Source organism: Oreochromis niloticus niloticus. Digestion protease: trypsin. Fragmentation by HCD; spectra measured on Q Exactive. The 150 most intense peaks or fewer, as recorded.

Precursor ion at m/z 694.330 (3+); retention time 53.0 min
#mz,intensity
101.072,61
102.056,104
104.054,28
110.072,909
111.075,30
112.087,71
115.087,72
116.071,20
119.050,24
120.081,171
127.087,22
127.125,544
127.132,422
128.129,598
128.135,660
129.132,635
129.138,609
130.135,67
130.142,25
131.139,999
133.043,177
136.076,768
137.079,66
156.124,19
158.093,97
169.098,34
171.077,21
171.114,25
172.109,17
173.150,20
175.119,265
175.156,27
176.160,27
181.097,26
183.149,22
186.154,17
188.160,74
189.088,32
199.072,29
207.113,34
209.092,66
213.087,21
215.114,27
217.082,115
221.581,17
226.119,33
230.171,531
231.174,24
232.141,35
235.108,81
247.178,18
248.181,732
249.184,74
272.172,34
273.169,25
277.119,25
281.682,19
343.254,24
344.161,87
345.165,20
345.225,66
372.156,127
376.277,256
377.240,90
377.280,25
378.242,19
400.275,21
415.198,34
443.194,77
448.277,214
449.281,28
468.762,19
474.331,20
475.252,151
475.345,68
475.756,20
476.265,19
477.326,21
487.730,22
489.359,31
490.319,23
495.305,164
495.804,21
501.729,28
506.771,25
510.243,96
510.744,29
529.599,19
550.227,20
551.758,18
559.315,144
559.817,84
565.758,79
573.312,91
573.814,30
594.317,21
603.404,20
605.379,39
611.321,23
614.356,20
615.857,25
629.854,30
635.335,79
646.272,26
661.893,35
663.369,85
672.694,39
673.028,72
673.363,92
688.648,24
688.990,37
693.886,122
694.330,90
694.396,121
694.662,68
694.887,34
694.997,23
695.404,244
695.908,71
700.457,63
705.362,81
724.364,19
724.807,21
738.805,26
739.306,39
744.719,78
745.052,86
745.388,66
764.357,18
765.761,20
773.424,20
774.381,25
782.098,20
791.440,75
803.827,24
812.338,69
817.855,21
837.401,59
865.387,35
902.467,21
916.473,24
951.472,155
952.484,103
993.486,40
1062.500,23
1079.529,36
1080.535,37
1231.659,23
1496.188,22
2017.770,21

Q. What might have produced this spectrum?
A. [+229.1629]-FAPC[+57.0215]C[+57.0215]HQC[+57.0215]GEFIIGR
Estimated confidence: firm

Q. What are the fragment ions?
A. imm. Q (101.072) | imm. E (102.056) | imm. H (110.072) | imm. H iso1 (111.075) | imm. R-NH3 (112.087) | imm. F (120.081) | tag reporter (127.125) | tag reporter (127.132) | tag reporter (128.129) | tag reporter (128.135) | tag reporter (129.132) | tag reporter (129.138) | tag reporter (130.135) | tag reporter (130.142) | tag reporter (131.139) | imm. C(cam) (133.043) | y1-NH3+ (158.093) | y1+ (175.119) | y2-NH3+ (215.114) | intact tag (230.171) | intact tag iso1 (231.174) | y2+ (232.141) | y3+ (345.225) | b1+ (377.240) | b1+ iso1 (378.242) | b2+ (448.277) | b2+ iso1 (449.281) | b6++ (501.729) | b7++ (565.758) | y5+ (605.379) | precursor-NH3+++ (688.648) | precursor+++ (694.330) | precursor+++ iso1 (694.662) | precursor+++ iso2 (694.997) | b4+ (705.362) | b10++ (738.805) | b10++ iso1 (739.306) | y7-H2O+ (773.424) | y7+ (791.440) | b11-NH3++ (803.827) | b11++ (812.338) | a5+ (837.401) | b5+ (865.387) | y8+ (951.472) | y9-NH3+ (1062.500) | y9+ (1079.529) | y9+ iso1 (1080.535)

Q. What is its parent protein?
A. LIM domain-containing protein (LOC100692620, A0A669CH31), residues 139 to 153 (not unique: other genes encoding it, 1).

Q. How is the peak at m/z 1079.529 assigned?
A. It is y9+ at m/z 1079.529: the last 9 residues (QCGEFIIGR), charge 1+.

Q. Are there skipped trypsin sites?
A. No site was missed.

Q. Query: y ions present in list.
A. y1, y2, y3, y5, y7, y8 and y9.